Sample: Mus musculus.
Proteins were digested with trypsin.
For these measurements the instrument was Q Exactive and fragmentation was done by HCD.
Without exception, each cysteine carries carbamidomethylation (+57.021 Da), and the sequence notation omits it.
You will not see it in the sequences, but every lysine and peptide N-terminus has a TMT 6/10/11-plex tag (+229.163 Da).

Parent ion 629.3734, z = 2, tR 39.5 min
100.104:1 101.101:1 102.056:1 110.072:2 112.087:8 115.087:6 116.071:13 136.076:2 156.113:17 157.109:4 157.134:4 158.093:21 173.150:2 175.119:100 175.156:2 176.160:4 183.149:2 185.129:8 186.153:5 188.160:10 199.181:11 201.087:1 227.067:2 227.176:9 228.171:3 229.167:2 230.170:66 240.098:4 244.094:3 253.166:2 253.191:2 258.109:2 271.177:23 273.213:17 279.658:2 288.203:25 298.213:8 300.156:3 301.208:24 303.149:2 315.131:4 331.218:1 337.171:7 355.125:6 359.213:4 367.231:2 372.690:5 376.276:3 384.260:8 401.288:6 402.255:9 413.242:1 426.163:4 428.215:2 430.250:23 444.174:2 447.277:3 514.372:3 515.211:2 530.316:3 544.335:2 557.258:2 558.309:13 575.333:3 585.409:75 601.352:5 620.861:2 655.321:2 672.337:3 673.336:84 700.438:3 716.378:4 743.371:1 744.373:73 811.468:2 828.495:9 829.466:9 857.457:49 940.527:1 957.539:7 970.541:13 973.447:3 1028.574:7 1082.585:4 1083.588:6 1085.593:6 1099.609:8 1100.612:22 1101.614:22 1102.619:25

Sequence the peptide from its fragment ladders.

The precursor sits at m/z 629.3734 with charge 2+, so the neutral mass is 1256.732 Da.

The y ions, taken from the C-terminus, build up from water plus a proton (19.018):
y1 175.119: +156.101 = R
y2 288.203: +113.084 = L/I
y3 401.288: +113.085 = L/I
y4 514.372: +113.084 = L/I
y5 585.409: +71.037 = A
y6 700.438: +115.029 = D
y7 828.495: +128.057 = Q
y8 957.539: +129.044 = E
How far from the last y ion to MH+? 300.20 = A with the terminal +229.16

b series (read from the N-terminus; start 1.007, a proton):
b1 301.208: +300.201 = A with the terminal +229.16
b2 430.250: +129.042 = E
b3 558.309: +128.059 = Q
b4 673.336: +115.027 = D
b5 744.373: +71.037 = A
b6 857.457: +113.084 = L/I
b7 970.541: +113.084 = L/I
From the last b ion to the whole peptide (MH+ - H2O): 269.19 = a gap consistent with L/I + R

Answer: the peptide is AEQDAIILR, with calculated mass 1256.729 Da. Telling L from I takes more than these masses.

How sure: 99%
Explained peaks: 175.119 -> y1, 673.336 -> b4, 585.409 -> y5, 744.373 -> b5, 230.170 -> tag ion, 857.457 -> b6, 288.203 -> y2, 301.208 -> b1, 430.250 -> b2, 271.177 -> y2-NH3, 158.093 -> y1-NH3, 273.213 -> a1, 970.541 -> b7, 558.309 -> b3, 199.181 -> int(II-CO), 828.495 -> y7, 227.176 -> int(II), 402.255 -> a2, 829.466 -> a6, 185.129 -> int(AI), 298.213 -> int(AII), 384.260 -> y3-NH3, 112.087 -> immonium R-NH3, 957.539 -> y8, 401.288 -> y3, 716.378 -> a5, 157.134 -> int(AI-CO), 315.131 -> int(QDA), 157.109 -> y1-H2O, 240.098 -> int(EQ-H2O), 700.438 -> y6, 514.372 -> y4, 300.156 -> int(DAI), 244.094 -> int(QD), 530.316 -> a3, 620.861 -> parent-NH3(2+), 444.174 -> int(EQDA), 258.109 -> int(EQ), 811.468 -> y7-NH3, 428.215 -> int(QDAI), 655.321 -> b4-H2O, 413.242 -> int(DAII), 102.056 -> immonium E